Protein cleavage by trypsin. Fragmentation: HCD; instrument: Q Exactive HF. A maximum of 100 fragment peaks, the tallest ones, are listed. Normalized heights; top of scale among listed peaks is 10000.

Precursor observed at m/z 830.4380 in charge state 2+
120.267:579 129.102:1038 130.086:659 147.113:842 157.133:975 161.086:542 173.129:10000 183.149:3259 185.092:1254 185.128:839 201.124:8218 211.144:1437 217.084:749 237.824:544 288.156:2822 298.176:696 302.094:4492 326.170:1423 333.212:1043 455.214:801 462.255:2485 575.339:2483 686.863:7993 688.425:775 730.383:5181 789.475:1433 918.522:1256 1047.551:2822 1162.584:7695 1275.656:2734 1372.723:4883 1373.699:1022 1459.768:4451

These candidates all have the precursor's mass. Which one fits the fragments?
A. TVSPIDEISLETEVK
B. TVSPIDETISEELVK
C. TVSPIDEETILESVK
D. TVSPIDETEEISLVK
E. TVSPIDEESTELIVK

The answer is TVSPIDEETILESVK, option C.

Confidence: near certain, 99%
Assigned peaks:
y1-H2O	129.102
y1-NH3	130.086
y1	147.113
a2	173.129
internal-PI-CO	183.149
internal-SP	185.092
b2	201.124
internal-PI	211.144
internal-ES	217.084
b3	288.156
internal-SPI	298.176
internal-PID	326.170
y3	333.212
internal-PIDE	455.214
y4	462.255
y5	575.339
y12^2+	686.863
y6	688.425
y13^2+	730.383
y7	789.475
y8	918.522
y9	1047.551
y10	1162.584
y11	1275.656
y12	1372.723
y13	1459.768